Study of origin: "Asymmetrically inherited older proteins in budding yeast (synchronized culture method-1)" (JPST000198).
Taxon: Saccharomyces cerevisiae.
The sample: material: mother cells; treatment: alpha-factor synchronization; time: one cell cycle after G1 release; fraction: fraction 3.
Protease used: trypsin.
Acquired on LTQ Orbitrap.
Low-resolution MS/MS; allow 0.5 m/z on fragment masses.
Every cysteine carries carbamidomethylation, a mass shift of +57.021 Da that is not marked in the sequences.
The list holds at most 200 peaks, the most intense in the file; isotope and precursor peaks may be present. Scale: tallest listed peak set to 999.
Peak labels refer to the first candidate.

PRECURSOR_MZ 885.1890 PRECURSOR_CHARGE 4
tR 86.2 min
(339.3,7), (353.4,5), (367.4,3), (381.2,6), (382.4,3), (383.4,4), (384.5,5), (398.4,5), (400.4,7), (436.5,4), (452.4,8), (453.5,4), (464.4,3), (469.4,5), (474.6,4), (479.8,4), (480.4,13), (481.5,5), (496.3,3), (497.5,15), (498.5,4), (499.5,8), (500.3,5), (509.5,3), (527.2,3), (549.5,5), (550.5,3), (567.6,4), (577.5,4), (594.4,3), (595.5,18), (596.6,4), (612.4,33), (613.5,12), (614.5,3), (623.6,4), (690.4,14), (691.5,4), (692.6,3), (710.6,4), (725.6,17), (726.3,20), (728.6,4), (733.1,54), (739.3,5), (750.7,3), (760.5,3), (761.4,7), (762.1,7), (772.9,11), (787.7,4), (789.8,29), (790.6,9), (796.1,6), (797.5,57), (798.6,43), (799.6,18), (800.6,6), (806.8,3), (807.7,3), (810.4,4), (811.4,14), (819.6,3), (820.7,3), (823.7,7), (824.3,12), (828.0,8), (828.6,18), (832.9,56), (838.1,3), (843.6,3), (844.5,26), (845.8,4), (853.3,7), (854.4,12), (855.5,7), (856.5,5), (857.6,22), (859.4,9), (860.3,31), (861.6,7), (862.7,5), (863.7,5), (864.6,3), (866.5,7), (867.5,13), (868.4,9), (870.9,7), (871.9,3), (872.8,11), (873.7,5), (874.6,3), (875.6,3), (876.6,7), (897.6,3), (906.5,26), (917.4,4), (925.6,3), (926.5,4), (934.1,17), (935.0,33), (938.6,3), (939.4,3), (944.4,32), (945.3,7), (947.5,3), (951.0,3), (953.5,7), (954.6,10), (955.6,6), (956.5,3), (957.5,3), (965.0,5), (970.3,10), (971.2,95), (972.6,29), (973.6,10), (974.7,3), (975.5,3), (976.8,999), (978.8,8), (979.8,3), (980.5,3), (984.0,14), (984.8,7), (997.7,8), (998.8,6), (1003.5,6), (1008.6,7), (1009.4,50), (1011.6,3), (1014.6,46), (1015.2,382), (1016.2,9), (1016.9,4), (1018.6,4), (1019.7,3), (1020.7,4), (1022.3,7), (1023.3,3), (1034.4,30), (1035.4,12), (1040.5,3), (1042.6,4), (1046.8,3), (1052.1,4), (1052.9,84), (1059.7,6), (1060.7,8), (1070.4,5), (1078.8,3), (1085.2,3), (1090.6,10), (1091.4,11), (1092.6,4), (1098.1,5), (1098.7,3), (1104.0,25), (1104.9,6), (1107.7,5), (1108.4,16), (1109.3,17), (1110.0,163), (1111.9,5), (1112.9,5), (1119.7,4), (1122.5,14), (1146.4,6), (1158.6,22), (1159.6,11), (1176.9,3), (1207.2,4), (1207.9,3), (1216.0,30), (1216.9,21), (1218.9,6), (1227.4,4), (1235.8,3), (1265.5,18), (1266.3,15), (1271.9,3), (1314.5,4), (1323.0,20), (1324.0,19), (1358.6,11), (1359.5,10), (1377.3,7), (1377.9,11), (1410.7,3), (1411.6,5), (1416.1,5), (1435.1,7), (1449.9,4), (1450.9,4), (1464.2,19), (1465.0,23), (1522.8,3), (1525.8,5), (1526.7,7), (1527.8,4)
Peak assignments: y(8) 860.3 | y(19) 2+ 1034.4 | y(22) 2+ 1216.0 | y(24) 2+ 1323.0 | y(28) 3+ 1014.6 | b(6) 612.4 | b(10) 1009.4 | b(6) isotope 613.5
Candidate sequences:
- LVGNLDPNADVDTFTVCEKPGQGIHAVSELADR | 0.90
PTMs: only the fixed ones
Formula: C151H241N43O53S
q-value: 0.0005
Source protein: Nuclear protein localization protein 4 (NPL4, P33755)
Protein positions: 29-61
Measured neutral mass: 3536.727 Da
Stretches of unproven order: L1-L5, P7-A9, D12-F14, T15-H25, A26-R33